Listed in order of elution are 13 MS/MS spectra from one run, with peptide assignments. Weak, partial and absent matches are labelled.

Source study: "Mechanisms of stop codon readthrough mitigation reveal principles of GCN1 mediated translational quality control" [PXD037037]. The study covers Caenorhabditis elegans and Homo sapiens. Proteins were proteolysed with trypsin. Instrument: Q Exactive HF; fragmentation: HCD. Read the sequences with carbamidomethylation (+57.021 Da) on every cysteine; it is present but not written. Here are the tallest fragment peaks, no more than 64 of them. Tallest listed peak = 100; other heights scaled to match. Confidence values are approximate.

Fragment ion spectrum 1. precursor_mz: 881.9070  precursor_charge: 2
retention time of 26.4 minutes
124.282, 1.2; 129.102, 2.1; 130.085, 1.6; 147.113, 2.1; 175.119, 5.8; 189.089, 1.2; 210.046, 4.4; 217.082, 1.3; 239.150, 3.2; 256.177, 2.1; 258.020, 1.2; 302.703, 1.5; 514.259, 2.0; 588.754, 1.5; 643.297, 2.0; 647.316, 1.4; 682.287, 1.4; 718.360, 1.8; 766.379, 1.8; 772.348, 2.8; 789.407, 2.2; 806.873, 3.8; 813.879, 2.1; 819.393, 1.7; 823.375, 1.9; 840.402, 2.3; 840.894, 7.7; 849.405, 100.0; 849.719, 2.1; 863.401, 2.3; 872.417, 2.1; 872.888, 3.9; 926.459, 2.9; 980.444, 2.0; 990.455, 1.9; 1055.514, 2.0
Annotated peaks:
- y1, 175.119
- y8, 990.455
- b2, 256.177
- b4, 514.259
- b5, 643.297
- b6, 772.348
- b8, 980.444
- y6-CH4SO, 718.360
- y8-CH4SO, 926.459
- b2-NH3, 239.150
- prec-CH4SO++, 849.405
- prec-NH3++, 872.888
Leading candidate: VREEEEHAFANM[Oxidation]QR via the M+1 peak - 0.90
Source protein: Myosin-11 (nmy-1, Q20641); Location: 1294-1307; Measured neutral mass: 1761.799 Da (M+1 peak)

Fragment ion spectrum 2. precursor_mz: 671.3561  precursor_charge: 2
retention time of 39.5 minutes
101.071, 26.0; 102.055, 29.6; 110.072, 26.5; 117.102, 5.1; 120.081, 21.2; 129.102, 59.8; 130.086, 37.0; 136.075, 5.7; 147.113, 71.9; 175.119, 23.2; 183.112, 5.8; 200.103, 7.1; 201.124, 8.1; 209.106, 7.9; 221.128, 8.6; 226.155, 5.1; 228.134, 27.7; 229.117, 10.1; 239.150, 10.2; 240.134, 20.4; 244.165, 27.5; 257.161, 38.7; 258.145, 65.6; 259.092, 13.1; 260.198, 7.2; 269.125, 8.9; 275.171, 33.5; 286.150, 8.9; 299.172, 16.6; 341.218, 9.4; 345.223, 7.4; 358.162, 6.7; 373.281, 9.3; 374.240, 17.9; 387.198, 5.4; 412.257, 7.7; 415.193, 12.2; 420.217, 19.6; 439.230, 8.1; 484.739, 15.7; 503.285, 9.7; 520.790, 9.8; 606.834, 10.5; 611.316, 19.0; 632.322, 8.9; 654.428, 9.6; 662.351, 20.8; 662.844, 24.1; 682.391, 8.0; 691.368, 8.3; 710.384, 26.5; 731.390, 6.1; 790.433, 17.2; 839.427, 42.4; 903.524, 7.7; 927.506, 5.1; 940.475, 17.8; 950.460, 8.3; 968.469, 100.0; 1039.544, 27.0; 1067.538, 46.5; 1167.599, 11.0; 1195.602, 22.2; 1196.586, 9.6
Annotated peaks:
- y1, 147.113
- y2, 275.171
- y3, 374.240
- y4, 503.285
- y5, 632.322
- y6, 731.390
- y10++, 606.834
- b2, 286.150
- b3, 415.193
- b5, 611.316
- b6, 710.384
- b7, 839.427
- b7++, 420.217
- b8, 968.469
- b8++, 484.739
- b9, 1067.538
- b10, 1195.602
- y1-H2O, 129.102
- y1-NH3, 130.086
- y2-H2O, 257.161
- y2-NH3, 258.145
- b2-NH3, 269.125
- b8-H2O, 950.460
- a1, 102.055
- a3, 387.198
- a6, 682.391
- a8, 940.475
- a9, 1039.544
- a10, 1167.599
- prec-H2O++, 662.351
- prec-NH3++, 662.844
- internal VE-CO, 201.124
- internal VQ, 228.134
- internal VE, 229.117
- internal EE, 259.092
- internal VEE, 358.162
- immonium Q, 101.071
Leading candidate: EREPVVEEVQK - 0.99
Source protein: ZZ-type domain-containing protein (sqst-1, Q22436); Location: 163-173; Measured neutral mass: 1340.698 Da

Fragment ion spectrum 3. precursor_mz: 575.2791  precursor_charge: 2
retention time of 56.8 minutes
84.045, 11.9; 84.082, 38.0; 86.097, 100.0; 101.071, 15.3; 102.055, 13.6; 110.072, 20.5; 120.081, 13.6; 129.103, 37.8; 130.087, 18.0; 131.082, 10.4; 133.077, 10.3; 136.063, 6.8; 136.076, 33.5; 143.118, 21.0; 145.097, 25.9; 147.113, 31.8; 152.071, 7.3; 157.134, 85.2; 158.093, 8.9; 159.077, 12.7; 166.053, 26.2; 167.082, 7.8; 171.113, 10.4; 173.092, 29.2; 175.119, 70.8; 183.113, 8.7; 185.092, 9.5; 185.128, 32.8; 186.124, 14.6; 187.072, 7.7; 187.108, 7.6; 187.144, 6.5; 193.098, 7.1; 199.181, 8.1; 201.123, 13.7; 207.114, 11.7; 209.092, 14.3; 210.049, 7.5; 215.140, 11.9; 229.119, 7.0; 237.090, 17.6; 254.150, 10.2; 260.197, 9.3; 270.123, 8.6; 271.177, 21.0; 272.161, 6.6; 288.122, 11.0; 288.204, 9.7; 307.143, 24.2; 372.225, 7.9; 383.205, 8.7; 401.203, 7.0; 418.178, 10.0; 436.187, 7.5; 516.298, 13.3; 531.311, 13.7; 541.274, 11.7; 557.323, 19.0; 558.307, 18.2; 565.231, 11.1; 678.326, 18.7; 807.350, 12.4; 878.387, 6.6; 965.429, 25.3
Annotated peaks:
- y1, 147.113
- y2, 307.143
- y3, 436.187
- y4, 565.231
- y5, 678.326
- y6, 807.350
- y7, 878.387
- y8, 965.429
- b2, 185.128
- b3, 272.161
- y1-H2O, 129.103
- y1-NH3, 130.087
- y3-H2O, 418.178
- b3-H2O, 254.150
- a2, 157.134
- internal SAE, 288.122
- internal LSAE, 401.203
- immonium E-H2O, 84.045
- immonium K-NH3, 84.082
- immonium L/I, 86.097
- immonium E, 102.055
Leading candidate: ALSAELEECK - 0.99
Source protein: Paramyosin (unc-15, P10567); Location: 608-617; Measured neutral mass: 1148.544 Da

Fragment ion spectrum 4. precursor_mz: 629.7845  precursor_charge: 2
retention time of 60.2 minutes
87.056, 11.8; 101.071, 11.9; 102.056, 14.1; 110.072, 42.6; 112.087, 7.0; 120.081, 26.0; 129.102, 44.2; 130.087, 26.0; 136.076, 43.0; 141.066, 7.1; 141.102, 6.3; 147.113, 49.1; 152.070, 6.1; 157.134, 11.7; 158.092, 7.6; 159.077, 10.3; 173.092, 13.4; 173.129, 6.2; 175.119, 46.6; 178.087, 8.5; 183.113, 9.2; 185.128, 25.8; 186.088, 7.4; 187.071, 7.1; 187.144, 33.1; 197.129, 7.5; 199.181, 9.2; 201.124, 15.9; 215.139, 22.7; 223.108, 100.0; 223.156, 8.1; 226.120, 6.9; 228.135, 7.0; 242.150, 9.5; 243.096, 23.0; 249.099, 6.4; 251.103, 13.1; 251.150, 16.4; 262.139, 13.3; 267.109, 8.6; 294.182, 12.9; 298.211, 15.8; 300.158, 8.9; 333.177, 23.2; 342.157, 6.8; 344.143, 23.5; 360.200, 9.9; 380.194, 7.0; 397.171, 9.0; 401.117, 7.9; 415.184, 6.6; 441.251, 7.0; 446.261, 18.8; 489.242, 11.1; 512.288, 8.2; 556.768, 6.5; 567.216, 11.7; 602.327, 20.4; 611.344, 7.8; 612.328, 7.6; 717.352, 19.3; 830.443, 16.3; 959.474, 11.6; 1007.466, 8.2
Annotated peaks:
- y1, 147.113
- y2, 294.182
- y3, 441.251
- y4, 512.288
- y8, 1007.466
- b2, 251.103
- y1-H2O, 129.102
- y1-NH3, 130.087
- a2, 223.108
- immonium N, 87.056
- immonium E, 102.056
- immonium H, 110.072
- immonium F, 120.081
- immonium Y, 136.076
Leading candidate: SYNDEHAFFK via the M+1 peak - 0.99
Source protein: DNA primase small subunit (pri-1, P34471); Location: 58-67; Measured neutral mass: 1257.554 Da (M+1 peak)

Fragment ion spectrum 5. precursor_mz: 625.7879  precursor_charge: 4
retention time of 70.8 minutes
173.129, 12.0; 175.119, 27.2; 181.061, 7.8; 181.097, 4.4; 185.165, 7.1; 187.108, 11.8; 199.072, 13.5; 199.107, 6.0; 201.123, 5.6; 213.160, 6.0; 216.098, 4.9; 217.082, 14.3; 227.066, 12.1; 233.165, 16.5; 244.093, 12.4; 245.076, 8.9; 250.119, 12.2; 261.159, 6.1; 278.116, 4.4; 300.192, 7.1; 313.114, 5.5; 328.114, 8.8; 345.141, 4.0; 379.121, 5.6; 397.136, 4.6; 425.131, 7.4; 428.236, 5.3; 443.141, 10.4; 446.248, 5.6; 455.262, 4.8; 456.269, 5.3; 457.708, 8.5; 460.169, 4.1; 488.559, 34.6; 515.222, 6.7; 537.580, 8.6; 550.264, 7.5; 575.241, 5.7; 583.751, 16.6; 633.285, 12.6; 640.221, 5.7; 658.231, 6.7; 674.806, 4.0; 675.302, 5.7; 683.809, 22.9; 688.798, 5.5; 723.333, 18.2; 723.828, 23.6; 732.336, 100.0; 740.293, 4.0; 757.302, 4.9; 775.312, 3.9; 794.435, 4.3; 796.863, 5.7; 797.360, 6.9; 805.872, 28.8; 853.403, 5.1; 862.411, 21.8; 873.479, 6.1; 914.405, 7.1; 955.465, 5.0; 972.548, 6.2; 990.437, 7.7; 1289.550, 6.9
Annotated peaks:
- y1, 175.119
- y3, 446.248
- y7, 914.405
- y7++, 457.708
- y8++, 515.222
- y9++, 583.751
- y10++, 633.285
- y11++, 683.809
- y12++, 732.336
- y12+++, 488.559
- y13++, 805.872
- y13+++, 537.580
- y14++, 862.411
- y16++, 955.465
- b2, 245.076
- b7, 775.312
- y3-H2O, 428.236
- y9-NH3++, 575.241
- y11-H2O++, 674.806
- y11-NH3++, 675.302
- y12-H2O++, 723.333
- y12-NH3++, 723.828
- y13-H2O++, 796.863
- y13-NH3++, 797.360
- y14-H2O++, 853.403
- b2-H2O, 227.066
- b3-H2O, 328.114
- b4-H2O, 443.141
- b6-H2O, 658.231
- b7-H2O, 757.302
- a2, 217.082
- internal TV-CO, 173.129
- internal PT-H2O, 181.097
- internal VL-CO, 185.165
- internal SV, 187.108
- internal PT, 199.107
- internal TV, 201.123
- internal VL, 213.160
- internal QS, 216.098
- internal LF-CO, 233.165
- internal DQ, 244.093
- internal LF, 261.159
- internal SVL, 300.192
- internal TDQ, 345.141
- internal DTDQ, 460.169
- internal PTVHD, 550.264
Leading candidate: EDTDQSVLFPTVHDEHSDRDR via the M+2 peak - 0.99
Source protein: Ribosomal L1 domain-containing protein (CELE_F53F4.11, Q20720); Location: 467-487; Measured neutral mass: 2499.122 Da (M+2 peak)

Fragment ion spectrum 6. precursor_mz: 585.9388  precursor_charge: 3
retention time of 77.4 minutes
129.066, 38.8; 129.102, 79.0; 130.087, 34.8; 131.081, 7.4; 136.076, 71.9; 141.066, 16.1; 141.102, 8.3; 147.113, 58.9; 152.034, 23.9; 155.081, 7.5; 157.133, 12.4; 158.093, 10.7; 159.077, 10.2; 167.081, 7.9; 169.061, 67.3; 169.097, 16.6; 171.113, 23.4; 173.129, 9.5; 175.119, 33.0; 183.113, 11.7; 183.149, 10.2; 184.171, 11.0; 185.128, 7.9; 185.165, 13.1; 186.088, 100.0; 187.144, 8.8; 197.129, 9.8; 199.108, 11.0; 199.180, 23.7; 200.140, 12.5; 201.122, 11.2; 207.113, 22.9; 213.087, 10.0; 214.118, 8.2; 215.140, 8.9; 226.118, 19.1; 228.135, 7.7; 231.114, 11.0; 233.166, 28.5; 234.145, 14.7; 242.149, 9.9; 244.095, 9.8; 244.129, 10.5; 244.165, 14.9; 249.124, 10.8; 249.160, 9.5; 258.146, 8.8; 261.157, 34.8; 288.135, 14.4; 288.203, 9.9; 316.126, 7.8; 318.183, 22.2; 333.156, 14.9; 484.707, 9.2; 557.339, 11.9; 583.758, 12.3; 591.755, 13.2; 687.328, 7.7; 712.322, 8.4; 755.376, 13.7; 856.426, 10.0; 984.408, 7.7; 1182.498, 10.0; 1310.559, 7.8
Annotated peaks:
- y1, 147.113
- y2, 261.157
- y2++, 131.081
- y7++, 484.707
- y9, 1182.498
- y9++, 591.755
- y11, 1310.559
- y12++, 712.322
- b2, 186.088
- b3, 333.156
- y1-H2O, 129.102
- y1-NH3, 130.087
- y2-NH3, 244.129
- b2-NH3, 169.061
- b3-NH3, 316.126
- a2, 158.093
- internal LGA, 242.149
- internal FLG, 318.183
- immonium Y, 136.076
Leading candidate: GQFLGAP[Oxidation]THYDYENK - 0.35; or GQFLGAPTH[Oxidation]YDYENK - 0.30
The peaks do not settle the modification site.
Measured neutral mass: 1754.795 Da

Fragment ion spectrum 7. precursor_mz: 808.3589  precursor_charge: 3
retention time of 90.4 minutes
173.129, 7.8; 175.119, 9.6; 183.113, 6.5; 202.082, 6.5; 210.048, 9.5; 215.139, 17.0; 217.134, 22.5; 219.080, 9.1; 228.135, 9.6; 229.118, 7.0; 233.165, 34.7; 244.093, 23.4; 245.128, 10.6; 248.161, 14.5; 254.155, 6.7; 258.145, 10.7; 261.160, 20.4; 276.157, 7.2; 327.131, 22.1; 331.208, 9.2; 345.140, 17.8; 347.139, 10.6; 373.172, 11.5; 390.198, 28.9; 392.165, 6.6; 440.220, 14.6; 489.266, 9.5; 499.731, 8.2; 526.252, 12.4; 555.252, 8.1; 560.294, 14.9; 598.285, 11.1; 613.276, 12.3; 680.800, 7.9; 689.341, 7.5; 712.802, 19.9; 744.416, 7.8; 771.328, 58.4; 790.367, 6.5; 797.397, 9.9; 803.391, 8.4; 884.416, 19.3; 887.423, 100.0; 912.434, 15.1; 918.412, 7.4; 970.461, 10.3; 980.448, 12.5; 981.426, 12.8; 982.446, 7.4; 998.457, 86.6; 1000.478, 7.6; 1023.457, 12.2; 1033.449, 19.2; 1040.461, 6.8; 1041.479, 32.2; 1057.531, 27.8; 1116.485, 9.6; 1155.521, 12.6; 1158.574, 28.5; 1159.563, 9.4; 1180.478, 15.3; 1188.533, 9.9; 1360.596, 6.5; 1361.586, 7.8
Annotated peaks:
- y2, 276.157
- y3, 390.198
- y4, 489.266
- y5, 560.294
- y6, 689.341
- y7, 803.391
- y8, 918.412
- y9, 1033.449
- y10, 1180.478
- y12++, 712.802
- b4, 440.220
- b5, 555.252
- b7, 771.328
- b8, 884.416
- b9, 998.457
- b9++, 499.731
- y2-H2O, 258.145
- y3-NH3, 373.172
- y10-CH4SO, 1116.485
- y12-CH4SO, 1360.596
- y12-CH4SO++, 680.800
- b9-H2O, 980.448
- b9-NH3, 981.426
- b11-NH3++, 613.276
- a9, 970.461
- internal PFM[Oxidation], 392.165
Leading candidate: RPADDTDLNPFM[Oxidation]DDNEAVNEK via the M+1 peak - 0.98
Source protein: K Homology domain-containing protein (fubl-1, Q17936); Location: 53-73; Measured neutral mass: 2422.055 Da (M+1 peak)

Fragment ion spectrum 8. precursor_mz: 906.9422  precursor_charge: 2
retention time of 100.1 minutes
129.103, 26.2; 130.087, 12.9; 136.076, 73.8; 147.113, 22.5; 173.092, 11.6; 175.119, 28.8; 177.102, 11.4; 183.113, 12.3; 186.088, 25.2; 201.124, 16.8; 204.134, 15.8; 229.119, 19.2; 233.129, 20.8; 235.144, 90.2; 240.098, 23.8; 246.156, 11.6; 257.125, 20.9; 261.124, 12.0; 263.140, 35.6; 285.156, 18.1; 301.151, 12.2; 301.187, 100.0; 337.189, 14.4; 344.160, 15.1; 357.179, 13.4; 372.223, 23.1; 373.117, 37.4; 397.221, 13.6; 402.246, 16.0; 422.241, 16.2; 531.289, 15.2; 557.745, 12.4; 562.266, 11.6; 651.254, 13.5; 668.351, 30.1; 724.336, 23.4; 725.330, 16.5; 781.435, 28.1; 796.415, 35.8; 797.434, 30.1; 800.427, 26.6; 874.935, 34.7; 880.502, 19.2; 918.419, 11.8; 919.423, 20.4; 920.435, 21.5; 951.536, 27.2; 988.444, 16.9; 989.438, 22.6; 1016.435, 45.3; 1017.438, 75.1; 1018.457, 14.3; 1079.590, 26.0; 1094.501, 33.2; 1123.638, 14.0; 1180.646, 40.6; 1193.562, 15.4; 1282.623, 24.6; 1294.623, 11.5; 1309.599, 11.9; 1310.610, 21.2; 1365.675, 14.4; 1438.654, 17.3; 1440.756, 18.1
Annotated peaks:
- y1, 175.119
- y3, 402.246
- y4, 531.289
- y5, 668.351
- y6, 781.435
- y7, 880.502
- y8, 951.536
- y9, 1079.590
- y10, 1180.646
- y12, 1440.756
- b3, 373.117
- prec-CH4SO++, 874.935
- internal TQA, 301.151
- internal EVQ, 357.179
- immonium Y, 136.076
Leading candidate: QN[Ammonia-loss]M[Oxidation]PYTQAVIHEVQR - 0.60; or Q[Ammonia-loss]NM[Oxidation]PYTQAVIHEVQR - 0.15
The peaks do not settle the modification site.
Measured neutral mass: 1811.870 Da

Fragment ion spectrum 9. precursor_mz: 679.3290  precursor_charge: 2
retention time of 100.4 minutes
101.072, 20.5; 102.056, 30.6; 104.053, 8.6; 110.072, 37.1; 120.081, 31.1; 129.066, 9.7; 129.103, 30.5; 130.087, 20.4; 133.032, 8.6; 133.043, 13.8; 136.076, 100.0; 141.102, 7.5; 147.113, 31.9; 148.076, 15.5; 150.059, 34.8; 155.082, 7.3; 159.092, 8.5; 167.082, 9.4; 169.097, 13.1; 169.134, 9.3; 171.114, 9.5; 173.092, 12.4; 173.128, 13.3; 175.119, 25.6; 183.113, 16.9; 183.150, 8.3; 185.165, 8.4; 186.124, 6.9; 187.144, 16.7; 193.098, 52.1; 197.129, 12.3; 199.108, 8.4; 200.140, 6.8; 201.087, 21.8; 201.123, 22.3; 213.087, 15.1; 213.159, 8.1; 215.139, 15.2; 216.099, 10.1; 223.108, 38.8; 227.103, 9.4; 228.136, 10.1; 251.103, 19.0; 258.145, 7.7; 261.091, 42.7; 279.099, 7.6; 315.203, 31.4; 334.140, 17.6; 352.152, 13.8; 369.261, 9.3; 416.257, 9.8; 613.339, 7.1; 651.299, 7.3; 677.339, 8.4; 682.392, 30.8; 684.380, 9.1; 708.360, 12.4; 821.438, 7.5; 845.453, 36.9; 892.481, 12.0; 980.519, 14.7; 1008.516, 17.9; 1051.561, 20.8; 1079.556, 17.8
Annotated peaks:
- y1, 150.059
- y2, 279.099
- b2, 213.159
- b3, 369.261
- b6, 682.392
- b7, 845.453
- b8, 1008.516
- b9, 1079.556
- y2-H2O, 261.091
- a2, 185.165
- a8, 980.519
- a9, 1051.561
- immonium E, 102.056
- immonium M, 104.053
- immonium Y, 136.076
Leading candidate: VLRPTDYYAEM - 0.99
Source protein: Probable rRNA-processing protein EBP2 homolog (C18A3.3, Q09958); Location: 155-165; Measured neutral mass: 1356.643 Da

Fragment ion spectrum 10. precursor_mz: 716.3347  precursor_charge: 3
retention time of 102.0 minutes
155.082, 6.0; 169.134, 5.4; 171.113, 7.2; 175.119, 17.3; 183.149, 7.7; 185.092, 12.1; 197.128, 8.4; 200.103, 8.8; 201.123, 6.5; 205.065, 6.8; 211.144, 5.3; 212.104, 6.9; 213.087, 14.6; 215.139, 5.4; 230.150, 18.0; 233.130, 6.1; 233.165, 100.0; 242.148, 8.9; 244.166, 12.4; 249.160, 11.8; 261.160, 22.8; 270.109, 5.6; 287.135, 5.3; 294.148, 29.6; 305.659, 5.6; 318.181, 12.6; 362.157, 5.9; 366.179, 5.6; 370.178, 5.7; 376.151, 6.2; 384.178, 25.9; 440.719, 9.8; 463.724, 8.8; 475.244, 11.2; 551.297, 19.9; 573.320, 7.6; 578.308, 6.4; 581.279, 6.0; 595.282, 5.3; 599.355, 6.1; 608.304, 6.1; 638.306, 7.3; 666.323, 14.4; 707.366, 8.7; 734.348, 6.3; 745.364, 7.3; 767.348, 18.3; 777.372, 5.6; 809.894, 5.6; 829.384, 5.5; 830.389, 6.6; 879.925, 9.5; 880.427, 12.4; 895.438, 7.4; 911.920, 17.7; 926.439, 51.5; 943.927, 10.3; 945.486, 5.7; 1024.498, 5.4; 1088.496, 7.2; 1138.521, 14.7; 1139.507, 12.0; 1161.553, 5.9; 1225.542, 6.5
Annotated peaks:
- y1, 175.119
- y4, 551.297
- y5, 666.323
- y6, 829.384
- y7, 926.439
- y7++, 463.724
- y9, 1138.521
- b3, 362.157
- b4, 475.244
- b5, 638.306
- b6, 767.348
- b6++, 384.178
- b7, 880.427
- b7++, 440.719
- internal DPY, 376.151
Leading candidate: HSHLYELQ[Deamidated]PDPYDFTQR - 0.85; or HSHLYELQPDPYDFTQR via the M+1 peak - 0.05
A deamidated peptide is hard to tell from a heavier isotope of the unmodified one.
Source protein: EKC/KEOPS complex subunit TPRKB (CELE_W03F8.4, O44566); Location: 3-19; Measured neutral mass: 2145.982 Da

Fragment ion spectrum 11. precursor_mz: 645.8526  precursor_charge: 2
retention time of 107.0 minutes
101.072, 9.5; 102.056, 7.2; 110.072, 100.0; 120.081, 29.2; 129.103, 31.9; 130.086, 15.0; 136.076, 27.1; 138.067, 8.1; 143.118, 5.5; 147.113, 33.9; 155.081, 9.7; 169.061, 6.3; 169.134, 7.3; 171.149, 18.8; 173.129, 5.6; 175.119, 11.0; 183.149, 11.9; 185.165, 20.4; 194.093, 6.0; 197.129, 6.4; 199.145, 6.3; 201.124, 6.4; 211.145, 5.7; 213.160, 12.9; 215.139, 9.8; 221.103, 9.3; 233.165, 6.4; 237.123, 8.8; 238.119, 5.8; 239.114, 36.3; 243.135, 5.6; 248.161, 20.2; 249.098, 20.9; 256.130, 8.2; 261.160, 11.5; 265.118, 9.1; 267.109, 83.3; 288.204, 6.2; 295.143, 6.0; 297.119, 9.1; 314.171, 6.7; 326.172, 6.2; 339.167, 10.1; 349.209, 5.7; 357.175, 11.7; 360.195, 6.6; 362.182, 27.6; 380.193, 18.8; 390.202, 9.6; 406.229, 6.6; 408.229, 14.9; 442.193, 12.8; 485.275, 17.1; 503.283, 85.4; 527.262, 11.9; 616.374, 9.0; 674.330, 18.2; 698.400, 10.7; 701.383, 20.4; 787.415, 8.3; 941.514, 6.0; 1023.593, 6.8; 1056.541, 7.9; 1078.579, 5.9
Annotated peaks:
- y1, 147.113
- y2, 248.161
- y3, 349.209
- y4, 406.229
- y5, 503.283
- y9, 1023.593
- b2, 267.109
- b3, 380.193
- b4, 527.262
- b5, 674.330
- b6, 787.415
- y1-H2O, 129.103
- y1-NH3, 130.086
- y5-H2O, 485.275
- b2-H2O, 249.098
- b3-H2O, 362.182
- a2, 239.114
- internal PG, 155.081
- internal IP-CO, 183.149
- internal IP, 211.145
- internal EI-CO, 215.139
- internal IF-CO, 233.165
- internal PGT-H2O, 238.119
- internal EI, 243.135
- internal PGT, 256.130
- internal IF, 261.160
- internal FF, 295.143
- internal PGTT, 357.175
- internal EIF, 390.202
- internal IFF, 408.229
- immonium E, 102.056
- immonium H, 110.072
- immonium F, 120.081
Leading candidate: HEIFFIPGTTK via the M+1 peak - 0.99
Source protein: DRBM domain-containing protein (rde-4, G5EBF5); Location: 110-120; Measured neutral mass: 1289.691 Da (M+1 peak)

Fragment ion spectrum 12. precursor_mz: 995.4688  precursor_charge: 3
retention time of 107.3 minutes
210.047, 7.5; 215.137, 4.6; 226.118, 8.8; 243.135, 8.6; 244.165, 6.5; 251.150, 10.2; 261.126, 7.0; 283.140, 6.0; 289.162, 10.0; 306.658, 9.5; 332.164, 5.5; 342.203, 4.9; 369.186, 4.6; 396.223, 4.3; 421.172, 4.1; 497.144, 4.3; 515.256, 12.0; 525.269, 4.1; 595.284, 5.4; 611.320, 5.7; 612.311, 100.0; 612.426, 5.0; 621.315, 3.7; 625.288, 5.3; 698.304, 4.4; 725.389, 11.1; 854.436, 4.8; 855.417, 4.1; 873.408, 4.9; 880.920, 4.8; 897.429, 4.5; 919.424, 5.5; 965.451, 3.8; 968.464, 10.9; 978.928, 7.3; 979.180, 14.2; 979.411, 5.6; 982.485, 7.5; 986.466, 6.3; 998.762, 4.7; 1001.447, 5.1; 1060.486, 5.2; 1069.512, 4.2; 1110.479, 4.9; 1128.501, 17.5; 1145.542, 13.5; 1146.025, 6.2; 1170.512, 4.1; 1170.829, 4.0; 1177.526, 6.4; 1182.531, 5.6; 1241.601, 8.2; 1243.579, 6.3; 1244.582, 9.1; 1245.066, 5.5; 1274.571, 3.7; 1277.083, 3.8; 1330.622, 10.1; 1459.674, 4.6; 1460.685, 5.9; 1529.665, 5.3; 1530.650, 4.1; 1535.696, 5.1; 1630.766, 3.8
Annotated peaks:
- y3, 289.162
- y5, 515.256
- y6, 612.311
- y7, 725.389
- y8, 854.436
- y9, 982.485
- y10, 1145.542
- y12, 1330.622
- y13, 1459.674
- b6++, 306.658
- b9, 897.429
- b10, 968.464
- b11, 1128.501
- b18++, 919.424
- y6-NH3, 595.284
- y9-NH3, 965.451
- b11-H2O, 1110.479
- b22-NH3++, 1177.526
- b24-NH3++, 1274.571
- internal LE-CO, 215.137
- internal PQ, 226.118
- internal LE, 243.135
- internal PQG, 283.140
- internal PQGL, 396.223
- internal YQE, 421.172
- internal PQGLE, 525.269
- y13 M+1, 1460.685
Leading candidate: KPN[Deamidated]GDVVDAACPQGLEGQYQELPPEGGR via the M+2 peak - 0.90
Source protein: Ig-like domain-containing protein (igcm-3, A0A8S4QC16); Location: 302-329; Measured neutral mass: 2983.385 Da (M+2 peak)

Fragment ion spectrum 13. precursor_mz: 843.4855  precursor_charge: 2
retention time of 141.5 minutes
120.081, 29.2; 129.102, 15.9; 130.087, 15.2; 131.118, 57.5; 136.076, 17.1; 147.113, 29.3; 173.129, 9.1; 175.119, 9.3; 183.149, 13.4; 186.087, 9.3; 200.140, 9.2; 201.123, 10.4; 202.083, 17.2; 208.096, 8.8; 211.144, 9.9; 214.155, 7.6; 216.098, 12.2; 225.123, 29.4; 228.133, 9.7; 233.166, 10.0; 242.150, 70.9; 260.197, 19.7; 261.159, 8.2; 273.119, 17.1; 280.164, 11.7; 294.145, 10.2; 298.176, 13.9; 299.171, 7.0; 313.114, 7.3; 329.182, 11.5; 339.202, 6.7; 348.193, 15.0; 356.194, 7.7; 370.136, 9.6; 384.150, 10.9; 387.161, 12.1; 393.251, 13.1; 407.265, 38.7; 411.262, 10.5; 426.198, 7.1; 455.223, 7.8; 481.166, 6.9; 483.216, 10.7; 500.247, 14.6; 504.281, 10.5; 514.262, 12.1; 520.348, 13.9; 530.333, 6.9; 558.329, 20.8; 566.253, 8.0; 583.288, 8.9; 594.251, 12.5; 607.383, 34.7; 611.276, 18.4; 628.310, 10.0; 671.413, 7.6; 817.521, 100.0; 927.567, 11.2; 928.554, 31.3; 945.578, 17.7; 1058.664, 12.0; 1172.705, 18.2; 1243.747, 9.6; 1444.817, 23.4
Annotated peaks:
- y1, 147.113
- y2, 260.197
- y3, 407.265
- y4, 520.348
- y5, 607.383
- y7, 817.521
- y8, 945.578
- y9, 1058.664
- y10, 1172.705
- y11, 1243.747
- y13, 1444.817
- b2, 242.150
- b3, 329.182
- b5, 514.262
- b6, 628.310
- y1-H2O, 129.102
- y1-NH3, 130.087
- y8-H2O, 927.567
- y8-NH3, 928.554
- b2-NH3, 225.123
- b4-NH3, 426.198
- b6-NH3, 611.276
- a2, 214.155
- internal IS-CO, 173.129
- internal PI-CO, 183.149
- internal NA, 186.087
- internal NI-CO, 200.140
- internal IS, 201.123
- internal SN, 202.083
- internal PI, 211.144
- internal QS, 216.098
- internal NI, 228.133
- internal IF-CO, 233.166
- internal IF, 261.159
- internal SNA, 273.119
- internal PIS-H2O, 280.164
- internal PIS, 298.176
- internal ANI, 299.171
- internal IQP, 339.202
- internal SIF, 348.193
- internal NIQ, 356.194
- internal SNAN, 387.161
- internal PISI, 411.262
- internal PISIF, 558.329
- internal PISIFI, 671.413
- immonium F, 120.081
Leading candidate: LQSNANIQPISIFIK - 0.99
Measured neutral mass: 1684.956 Da